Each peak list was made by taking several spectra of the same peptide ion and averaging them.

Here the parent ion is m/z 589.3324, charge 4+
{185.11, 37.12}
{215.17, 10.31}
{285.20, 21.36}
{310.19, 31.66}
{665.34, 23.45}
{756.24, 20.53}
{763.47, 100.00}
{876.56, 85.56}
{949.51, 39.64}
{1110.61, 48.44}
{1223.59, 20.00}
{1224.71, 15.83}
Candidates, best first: {"AVQDVILKN(+0.98)GALNAAIVGQPAYK": 0.55, "something unlisted": 0.45}
Interpreted peaks:
{185.11, 37.12} ?
{215.17, 10.31} ?
{285.20, 21.36} ?
{310.19, 31.66} y2
{665.34, 23.45} ?
{756.24, 20.53} y22-NH3³⁺ or y22-H2O³⁺
{763.47, 100.00} ?
{876.56, 85.56} ?
{949.51, 39.64} ?
{1110.61, 48.44} b11
{1223.59, 20.00} b12
{1224.71, 15.83} b12 isotope

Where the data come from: The origin of the sample is Escherichia coli. Frag. method: HCD. Fragment m/z values are accurate only to about 0.5.